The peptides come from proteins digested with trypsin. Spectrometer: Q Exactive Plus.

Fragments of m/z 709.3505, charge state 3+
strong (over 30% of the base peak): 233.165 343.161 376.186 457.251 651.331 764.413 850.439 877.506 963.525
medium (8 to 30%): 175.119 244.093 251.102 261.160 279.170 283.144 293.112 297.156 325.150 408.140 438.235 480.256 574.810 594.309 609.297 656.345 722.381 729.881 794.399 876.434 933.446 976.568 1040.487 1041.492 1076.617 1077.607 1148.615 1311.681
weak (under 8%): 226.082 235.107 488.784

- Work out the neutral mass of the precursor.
  2125.030 Da, where the mass equals 3 times (m/z − 1.00728).

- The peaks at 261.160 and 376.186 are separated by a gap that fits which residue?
  gap=115.026; residue=aspartate (D); residue mass=115.027

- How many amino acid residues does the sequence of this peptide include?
  Residue count: 18.

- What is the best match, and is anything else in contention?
  - FLDYEFYGDVLIGHPGQR - 0.99

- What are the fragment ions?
  175.119 (y1 +R) | 457.251 (y4 +PGQ) | 594.309 (y5 +H) | 651.331 (y6 +G) | 764.413 (y7 +I) | 877.506 (y8 +L) | 976.568 (y9 +V) | 488.784 (y9^2) | 1148.615 (y11 +GD) | 574.810 (y11^2) | 1311.681 (y12 +Y) | 656.345 (y12^2) | 729.881 (y13^2 +F) | 794.399 (y14^2 +E) | 933.446 (y16^2 +DY) | 261.160 (b2 +FL) | 376.186 (b3 +D) | 233.165 (a2) | 293.112 (YE internal) | 408.140 (DYE internal)
Likely co-fragmented peptide: ENVLLQLEAAYR, charge 2, m/z 709.89; its peaks: 244.093 (b2) | 343.161 (b3) | 480.256 (y4) | 609.297 (y5) | 722.381 (y6) | 850.439 (y7) | 963.525 (y8) | 1076.617 (y9)